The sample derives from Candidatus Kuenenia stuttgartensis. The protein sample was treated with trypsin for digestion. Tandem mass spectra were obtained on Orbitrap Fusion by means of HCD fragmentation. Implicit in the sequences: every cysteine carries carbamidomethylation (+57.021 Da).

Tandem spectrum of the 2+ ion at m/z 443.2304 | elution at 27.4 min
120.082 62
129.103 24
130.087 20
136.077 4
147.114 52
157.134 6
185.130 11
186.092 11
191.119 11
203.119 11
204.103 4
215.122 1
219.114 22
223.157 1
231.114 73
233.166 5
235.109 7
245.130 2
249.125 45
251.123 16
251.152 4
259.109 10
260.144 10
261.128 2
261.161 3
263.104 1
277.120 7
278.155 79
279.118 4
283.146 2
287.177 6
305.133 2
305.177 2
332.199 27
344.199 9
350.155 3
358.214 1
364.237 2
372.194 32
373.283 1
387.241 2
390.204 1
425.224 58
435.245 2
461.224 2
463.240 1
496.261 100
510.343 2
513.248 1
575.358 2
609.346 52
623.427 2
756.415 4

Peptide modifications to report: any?
None.

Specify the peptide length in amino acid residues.
Residues: 7.

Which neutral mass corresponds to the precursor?
It comes to 884.446 Da, via (m/z − 1.00728) × 2.

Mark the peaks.
147.11: y1, 278.16: y2, 425.22: y3, 496.26: y4, 609.35: y5, 305.18: y5(2+), 756.42: y6, 277.12: b2, 390.20: b3, 129.10: y1-H2O, 130.09: y1-NH3, 260.14: y2-H2O, 261.13: y2-NH3, 259.11: b2-H2O, 372.19: b3-H2O, 249.13: a2, 157.13: int(LA-CO), 185.13: int(LA), 191.12: int(AF-CO), 219.11: int(AF), 233.17: int(FL-CO), 251.12: int(FM-CO), 261.16: int(FL), 279.12: int(FM), 332.20: int(FLA), 350.16: int(AFM), 463.24: int(LAFM), 120.08: imm. F

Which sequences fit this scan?
EFLAFMK
Assignment confidence: 0.99
Also possible: none close

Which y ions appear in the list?
y1, y2, y3, y4, y5 and y6.

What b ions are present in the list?
b2 and b3.

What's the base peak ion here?
The ion y4 gives the peak at m/z 496.261; it corresponds to the last 4 residues (AFMK), charge 1+.